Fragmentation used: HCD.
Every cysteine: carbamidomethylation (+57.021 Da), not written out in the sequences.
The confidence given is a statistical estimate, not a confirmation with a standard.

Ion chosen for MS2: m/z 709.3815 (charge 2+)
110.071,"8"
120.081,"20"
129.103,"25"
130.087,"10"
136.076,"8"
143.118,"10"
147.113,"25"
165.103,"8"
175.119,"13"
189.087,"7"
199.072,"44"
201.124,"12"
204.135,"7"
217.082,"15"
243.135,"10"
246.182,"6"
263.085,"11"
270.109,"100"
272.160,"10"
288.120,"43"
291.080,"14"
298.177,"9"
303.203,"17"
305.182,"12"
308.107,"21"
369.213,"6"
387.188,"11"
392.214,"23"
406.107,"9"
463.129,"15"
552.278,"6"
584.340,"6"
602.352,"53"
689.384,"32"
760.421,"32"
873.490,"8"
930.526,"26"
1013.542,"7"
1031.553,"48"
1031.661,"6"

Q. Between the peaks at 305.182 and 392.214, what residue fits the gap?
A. The gap equals 87.032 and corresponds to serine (S), which has a residue mass of 87.032.

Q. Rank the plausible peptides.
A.
- DTAVTGLASPLSTGK (0.99)

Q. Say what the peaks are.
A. y1 (147.11), y2 (204.14), y3 (305.18), y4 (392.21), y6 (602.35), y7 (689.38), y8 (760.42), y10 (930.53), b2 (217.08), b3 (288.12), b4 (387.19), y1-H2O (129.10), y1-NH3 (130.09), y6-H2O (584.34), b2-H2O (199.07), b3-H2O (270.11), a2 (189.09), int VT (201.12), int TAV (272.16), int SPL (298.18), int LASP (369.21)

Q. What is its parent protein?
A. Collagen alpha-1(XV) chain (COL15A1, P39059), residues 1346 to 1360.